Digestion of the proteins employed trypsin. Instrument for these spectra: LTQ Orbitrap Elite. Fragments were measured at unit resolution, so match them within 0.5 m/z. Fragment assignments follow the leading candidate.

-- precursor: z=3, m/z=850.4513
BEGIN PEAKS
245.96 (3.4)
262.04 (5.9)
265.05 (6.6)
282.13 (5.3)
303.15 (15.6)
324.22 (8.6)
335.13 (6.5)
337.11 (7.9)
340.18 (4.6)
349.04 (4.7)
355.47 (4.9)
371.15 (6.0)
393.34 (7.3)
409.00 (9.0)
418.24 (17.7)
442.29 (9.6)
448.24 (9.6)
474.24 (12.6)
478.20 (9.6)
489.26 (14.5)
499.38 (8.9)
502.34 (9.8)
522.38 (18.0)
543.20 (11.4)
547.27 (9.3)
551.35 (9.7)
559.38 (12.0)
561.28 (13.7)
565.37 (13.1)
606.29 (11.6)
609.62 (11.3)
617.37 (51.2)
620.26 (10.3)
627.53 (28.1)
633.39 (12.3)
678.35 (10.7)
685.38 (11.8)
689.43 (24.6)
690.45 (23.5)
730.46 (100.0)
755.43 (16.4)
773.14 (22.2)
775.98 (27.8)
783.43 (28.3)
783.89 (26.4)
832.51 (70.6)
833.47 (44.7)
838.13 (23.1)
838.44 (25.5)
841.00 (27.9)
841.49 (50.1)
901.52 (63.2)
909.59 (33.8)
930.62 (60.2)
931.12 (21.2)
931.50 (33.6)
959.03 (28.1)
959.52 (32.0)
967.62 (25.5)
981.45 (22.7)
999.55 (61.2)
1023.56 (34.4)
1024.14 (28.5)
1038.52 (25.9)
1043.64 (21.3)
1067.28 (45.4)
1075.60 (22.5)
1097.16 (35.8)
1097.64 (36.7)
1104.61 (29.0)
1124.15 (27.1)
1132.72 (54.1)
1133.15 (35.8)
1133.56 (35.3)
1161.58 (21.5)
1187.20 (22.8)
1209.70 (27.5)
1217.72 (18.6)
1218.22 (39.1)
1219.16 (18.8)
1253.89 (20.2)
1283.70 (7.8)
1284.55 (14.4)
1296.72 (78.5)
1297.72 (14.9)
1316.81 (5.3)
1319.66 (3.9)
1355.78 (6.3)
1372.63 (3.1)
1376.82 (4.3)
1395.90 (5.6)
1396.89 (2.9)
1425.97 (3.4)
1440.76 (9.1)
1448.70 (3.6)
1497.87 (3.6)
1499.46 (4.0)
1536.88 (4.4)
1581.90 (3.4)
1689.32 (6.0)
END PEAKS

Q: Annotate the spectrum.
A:
ion	m/z
y2	303.15
y3	418.24
y4	489.26
y5	617.37
y6	730.46
y8	930.62
y9	1043.64
y9^2+	522.38
y11	1253.89
y11^2+	627.53
y14^2+	775.98
y16^2+	931.12
y19^2+	1133.15
y21^2+	1218.22
b5	448.24
b6	561.28
b7	689.43
b9	999.55
b12	1296.72
b9-H2O	981.45
b17-H2O^2+	901.52
b21^2+ or y19-H2O^2+	1124.15
b12 13C	1297.72

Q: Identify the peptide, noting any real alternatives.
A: GGAVYLQYFPAEPLISLIQADQR
Probability: 99%